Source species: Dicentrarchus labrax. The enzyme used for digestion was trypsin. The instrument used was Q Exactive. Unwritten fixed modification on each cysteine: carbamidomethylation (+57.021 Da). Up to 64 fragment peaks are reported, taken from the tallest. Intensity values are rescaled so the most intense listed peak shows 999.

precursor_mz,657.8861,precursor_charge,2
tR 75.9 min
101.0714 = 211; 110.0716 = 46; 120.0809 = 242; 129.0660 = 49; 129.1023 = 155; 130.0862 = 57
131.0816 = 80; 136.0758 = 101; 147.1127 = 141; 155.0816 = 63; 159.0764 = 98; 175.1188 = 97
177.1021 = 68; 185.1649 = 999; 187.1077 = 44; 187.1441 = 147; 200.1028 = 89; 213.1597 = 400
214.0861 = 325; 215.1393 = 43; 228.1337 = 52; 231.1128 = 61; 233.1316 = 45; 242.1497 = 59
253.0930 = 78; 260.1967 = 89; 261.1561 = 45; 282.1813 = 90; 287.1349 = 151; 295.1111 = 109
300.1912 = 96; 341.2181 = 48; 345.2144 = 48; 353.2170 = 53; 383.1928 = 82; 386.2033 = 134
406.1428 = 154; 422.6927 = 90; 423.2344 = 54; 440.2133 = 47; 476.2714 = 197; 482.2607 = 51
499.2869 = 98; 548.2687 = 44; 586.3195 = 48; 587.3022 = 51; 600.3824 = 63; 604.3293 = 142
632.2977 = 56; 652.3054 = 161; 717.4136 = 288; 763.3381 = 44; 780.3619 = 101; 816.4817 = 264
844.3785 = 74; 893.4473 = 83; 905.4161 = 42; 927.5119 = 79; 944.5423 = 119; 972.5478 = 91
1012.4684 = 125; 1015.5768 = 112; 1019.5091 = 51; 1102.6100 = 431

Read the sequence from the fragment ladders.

Charge 2+ and m/z 657.8861 put the neutral mass of the precursor at 1313.758 Da.

y series, read from the C-terminus, beginning at water plus a proton (19.018):
y1 147.1127: +128.0949 = K
y2 260.1967: +113.0840 = L/I
y4 476.2714: +216.0747 = perhaps D + T, or E + S (order unknown)
y5 604.3293: +128.0579 = Q
y6 717.4136: +113.0843 = L/I
y7 816.4817: +99.0681 = V
y8 944.5423: +128.0606 = Q
y9 1015.5768: +71.0345 = A
y10 1102.6100: +87.0332 = S
Taking the last y ion from MH+ leaves 212.15 = perhaps L/I + V (order unknown)

The b ladder begins at 1.007 (a proton) and is read from the N-terminus:
b2 213.1597: +212.1524 = perhaps L/I + V (order unknown)
b3 300.1912: +87.0315 = S
b5 499.2869: +199.0957 = perhaps A + Q (order unknown)

The steps fix [gap 212.1524]SAQVLQ[gap 216.0747]LK, where a mass stands for residues that they leave open. I and L are not distinguished.

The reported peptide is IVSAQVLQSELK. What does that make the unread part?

- IV: calculated 212.152, observed 212.1524
- SE: calculated 216.075, observed 216.0747
The peptide's calculated mass is 1313.755 Da.

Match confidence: near certain, 99%
Interpreted peaks:
- imm Q, 101.0714
- y1-18, 129.1023
- y1-17, 130.0862
- int. SA-28, 131.0816
- y1, 147.1127
- int. SA, 159.0764
- a2, 185.1649
- int. VS, 187.1077
- int. AQ, 200.1028
- b2, 213.1597
- int. QV, 228.1337
- int. LQ, 242.1497
- y2, 260.1967
- b3-18, 282.1813
- int. SAQ, 287.1349
- b3, 300.1912
- int. QVL, 341.2181
- b4-18, 353.2170
- int. VSAQ, 386.2033
- y4, 476.2714
- b5-17, 482.2607
- b5, 499.2869
- y5-18, 586.3195
- y5-17, 587.3022
- y5, 604.3293
- y6, 717.4136
- y7, 816.4817
- y8-17, 927.5119
- y8, 944.5423
- y9, 1015.5768
- y10, 1102.6100